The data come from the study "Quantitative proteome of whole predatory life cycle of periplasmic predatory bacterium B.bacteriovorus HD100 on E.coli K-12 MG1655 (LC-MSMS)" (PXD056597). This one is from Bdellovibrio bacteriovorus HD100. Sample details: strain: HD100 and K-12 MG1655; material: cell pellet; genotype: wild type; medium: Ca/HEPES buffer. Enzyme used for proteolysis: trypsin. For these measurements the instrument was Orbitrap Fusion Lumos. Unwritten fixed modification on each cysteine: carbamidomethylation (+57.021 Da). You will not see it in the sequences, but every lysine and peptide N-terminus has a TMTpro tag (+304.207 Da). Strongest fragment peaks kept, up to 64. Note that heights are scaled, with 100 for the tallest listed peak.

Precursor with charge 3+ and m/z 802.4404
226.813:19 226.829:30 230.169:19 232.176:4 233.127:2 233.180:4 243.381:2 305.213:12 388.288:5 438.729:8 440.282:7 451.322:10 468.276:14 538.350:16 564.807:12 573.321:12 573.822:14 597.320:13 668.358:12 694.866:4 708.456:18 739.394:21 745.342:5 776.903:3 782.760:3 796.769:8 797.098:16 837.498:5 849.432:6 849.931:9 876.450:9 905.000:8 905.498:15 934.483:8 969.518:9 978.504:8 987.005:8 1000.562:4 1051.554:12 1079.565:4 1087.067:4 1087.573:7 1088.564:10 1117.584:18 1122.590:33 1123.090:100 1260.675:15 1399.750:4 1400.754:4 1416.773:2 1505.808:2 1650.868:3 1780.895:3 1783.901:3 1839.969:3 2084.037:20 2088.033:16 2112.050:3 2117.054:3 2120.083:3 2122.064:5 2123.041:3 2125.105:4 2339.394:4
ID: YEAAHLRPYYEGLSK [99%]
Molecular formula: C99[13C]14H171N23[15N]4O30 | Monoisotopic mass: 2404.3036 Da | Precursor error: -1.8 ppm | Cleavages seen: 12 of 14 | Taxon: Bdellovibrio bacteriovorus | Neutral mass: 2404.299 Da | Order not fixed by the main ion series: P8-Y9, G12-L13
Peak identities:
226.813 19 ?
226.829 30 ?
230.169 19 ?
232.176 4 ?
233.127 2 ?
233.180 4 ?
243.381 2 ?
305.213 12 tag ion
388.288 5 ?
438.729 8 b5++
440.282 7 a1
451.322 10 y1
468.276 14 b1
538.350 16 y2
564.807 12 b7-NH3++
573.321 12 b7++
573.822 14 b7++ isotope
597.320 13 b2
668.358 12 b3
694.866 4 b9-NH3++
708.456 18 y4
739.394 21 b4
745.342 5 ?
776.903 3 ?
782.760 3 ?
796.769 8 precursor-NH3+++
797.098 16 precursor-NH3+++ isotope
837.498 5 y5
849.432 6 b11++
849.931 9 b11++ isotope
876.450 9 b5
905.000 8 y13++
905.498 15 y13++ isotope
934.483 8 b13++
969.518 9 y14++
978.504 8 ?
987.005 8 ?
1000.562 4 y6
1051.554 12 ?
1079.565 4 ?
1087.067 4 ?
1087.573 7 ?
1088.564 10 ?
1117.584 18 ?
1122.590 33 ?
1123.090 100 ?
1260.675 15 y8
1399.750 4 y9-NH3
1400.754 4 y9-NH3 isotope
1416.773 2 y9
1505.808 2 ?
1650.868 3 ?
1780.895 3 ?
1783.901 3 ?
1839.969 3 ?
2084.037 20 ?
2088.033 16 ?
2112.050 3 ?
2117.054 3 ?
2120.083 3 ?
2122.064 5 ?
2123.041 3 ?
2125.105 4 ?
2339.394 4 ?